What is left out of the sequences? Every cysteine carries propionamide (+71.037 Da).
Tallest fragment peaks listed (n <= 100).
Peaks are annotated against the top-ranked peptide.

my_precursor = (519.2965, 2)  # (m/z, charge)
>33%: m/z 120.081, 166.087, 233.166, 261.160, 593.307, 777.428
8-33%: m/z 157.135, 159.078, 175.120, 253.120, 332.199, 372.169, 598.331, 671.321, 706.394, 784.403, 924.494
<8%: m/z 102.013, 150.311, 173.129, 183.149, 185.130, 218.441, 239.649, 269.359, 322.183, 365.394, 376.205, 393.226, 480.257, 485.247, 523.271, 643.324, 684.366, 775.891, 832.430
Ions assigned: 175.12 = y1 +R, 322.18 = y2 +F, 393.23 = y3 +A, 593.31 = y5 +AE, 706.39 = y6 +I, 777.43 = y7 +A, 924.49 = y8 +F, 261.16 = b2 +LF, 332.20 = b3 +A, 376.21 = y3-NH3, 253.12 = y4-NH3 2+, 233.17 = a2, 157.14 = AI-CO internal, 185.13 = AI internal, 120.08 = imm(F)
Assignment: LFAIAEAFR
Certainty: 0.99
Calculated monoisotopic mass: 1036.5706 Da
Precursor error: +7.6 ppm
Intensity explained: 70%
Backbone bonds with an ion: 7 of 8
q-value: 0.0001
Source protein: Carbamoyl phosphate synthase large chain (carB, A0A1M6J1Q2)
Precursor neutral mass: 1036.578 Da

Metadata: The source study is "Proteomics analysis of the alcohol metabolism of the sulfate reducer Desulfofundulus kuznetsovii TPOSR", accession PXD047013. Species of origin: Desulfofundulus sp. TPOSR. Sample conditions: strain: TPOSR (DSM 110707); genome: GCF_011393055.1; material: cells; treatment: lactate (20 mM) as electron donor; time: mid-exponential phase. The proteins had been digested by trypsin. Instrument = Orbitrap Exploris 480; fragmentation = HCD.